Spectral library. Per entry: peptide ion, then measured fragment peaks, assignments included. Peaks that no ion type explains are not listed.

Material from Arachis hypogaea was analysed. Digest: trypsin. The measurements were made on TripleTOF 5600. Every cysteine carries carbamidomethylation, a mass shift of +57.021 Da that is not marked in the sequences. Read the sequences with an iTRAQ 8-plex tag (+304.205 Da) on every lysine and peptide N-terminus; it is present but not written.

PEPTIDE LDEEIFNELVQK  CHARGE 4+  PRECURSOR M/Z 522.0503
451.325 94 (y1)
533.328 85 (b2)
662.372 81 (b3)
791.415 100 (b4)
904.501 46 (b5)
Confidence in the match: 99%